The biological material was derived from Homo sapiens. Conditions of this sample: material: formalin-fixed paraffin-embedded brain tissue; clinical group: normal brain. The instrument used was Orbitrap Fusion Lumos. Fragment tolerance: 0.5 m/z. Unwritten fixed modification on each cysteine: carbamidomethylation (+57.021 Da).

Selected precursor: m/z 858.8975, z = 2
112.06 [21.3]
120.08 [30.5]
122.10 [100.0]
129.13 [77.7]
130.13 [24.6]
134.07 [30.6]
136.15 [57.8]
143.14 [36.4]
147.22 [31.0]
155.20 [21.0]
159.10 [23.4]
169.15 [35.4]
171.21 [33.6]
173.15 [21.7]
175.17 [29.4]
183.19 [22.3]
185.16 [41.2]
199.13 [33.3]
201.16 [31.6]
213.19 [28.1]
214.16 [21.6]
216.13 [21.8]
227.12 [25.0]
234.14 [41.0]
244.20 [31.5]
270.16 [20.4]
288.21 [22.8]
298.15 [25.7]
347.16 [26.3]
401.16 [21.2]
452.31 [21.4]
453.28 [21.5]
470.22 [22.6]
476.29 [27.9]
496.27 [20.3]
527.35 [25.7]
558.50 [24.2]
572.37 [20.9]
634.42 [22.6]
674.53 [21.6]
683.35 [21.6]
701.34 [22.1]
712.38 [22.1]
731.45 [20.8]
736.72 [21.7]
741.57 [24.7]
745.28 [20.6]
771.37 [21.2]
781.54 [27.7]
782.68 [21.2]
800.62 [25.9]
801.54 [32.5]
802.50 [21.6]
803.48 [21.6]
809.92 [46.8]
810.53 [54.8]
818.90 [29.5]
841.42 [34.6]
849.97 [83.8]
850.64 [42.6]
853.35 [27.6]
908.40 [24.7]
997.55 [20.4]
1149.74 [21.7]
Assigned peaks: 147.22 y(1); 234.14 y(2); 347.16 y(3); 476.29 y(4); 634.42 y(6); 781.54 y(7); 1149.74 y(11); 401.16 b(3); 129.13 y(1)-H2O; 216.13 y(2)-H2O; 227.12 b(2)-H2O; 470.22 b(4)-H3PO4; 572.37 b(11)-H3PO4 2+; 809.92 parent-H3PO4 2+; 849.97 parent-H2O 2+; 120.08 immonium F
Best match: EDRS[Phospho]PSAIFSAELSK (very likely, 95%) / EDRSPS[Phospho]AIFSAELSK (long shot, 5%)
Same sequence; the site is what is uncertain.
Mods: phosphorylation on S4
Formula: C70H114N19O29P
Calculated monoisotopic mass: 1715.7767 Da
Precursor error: +2.2 ppm
Cleavages seen: 8 of 14
Source protein: Reticulon-4 (RTN4, Q9NQC3)
Protein positions: 988-1002
Residues the ladder does not order: E1-R3, P5-I8, S10-A11